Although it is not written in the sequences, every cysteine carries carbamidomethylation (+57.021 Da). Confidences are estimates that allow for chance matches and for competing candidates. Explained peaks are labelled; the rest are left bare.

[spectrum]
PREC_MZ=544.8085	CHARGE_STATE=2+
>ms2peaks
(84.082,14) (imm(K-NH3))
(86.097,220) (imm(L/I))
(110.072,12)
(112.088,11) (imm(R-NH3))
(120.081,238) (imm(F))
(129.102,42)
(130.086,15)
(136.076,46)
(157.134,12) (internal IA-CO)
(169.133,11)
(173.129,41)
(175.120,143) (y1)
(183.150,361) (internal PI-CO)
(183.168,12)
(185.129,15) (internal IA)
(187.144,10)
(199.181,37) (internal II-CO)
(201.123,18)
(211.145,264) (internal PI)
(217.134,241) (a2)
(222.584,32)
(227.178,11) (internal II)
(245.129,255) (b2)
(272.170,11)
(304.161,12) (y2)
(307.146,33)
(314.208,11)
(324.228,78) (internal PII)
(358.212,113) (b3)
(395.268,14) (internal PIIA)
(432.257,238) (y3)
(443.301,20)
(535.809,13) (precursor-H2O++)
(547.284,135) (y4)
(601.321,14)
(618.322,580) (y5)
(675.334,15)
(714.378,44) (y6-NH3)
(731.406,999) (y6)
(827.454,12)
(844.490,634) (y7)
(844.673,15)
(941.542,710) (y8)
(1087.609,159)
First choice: FPIIADKER [99%]
Elemental formula: C50H81N13O14
Monoisotopic mass: 1087.6026 Da
Mass error: -0.1 ppm
Intensity explained: 91%
Cleavages seen: 8 of 8
From protein: Thioredoxin domain-containing protein (BJF96_g930, A0A2J8EDF3)
Precursor neutral mass: 1087.602 Da
Order not fixed by the main ion series: none

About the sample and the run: The sample derives from Verticillium dahliae JR2. Sample details: strain: JR2; material: mycelium; medium: potato dextrose medium; time: 72 h growth; extract: GFP-Trap affinity pull-down. The enzyme used for digestion was trypsin. Acquisition was done on Q Exactive HF. Charge deconvolution was applied to those fragments whose charge was readable.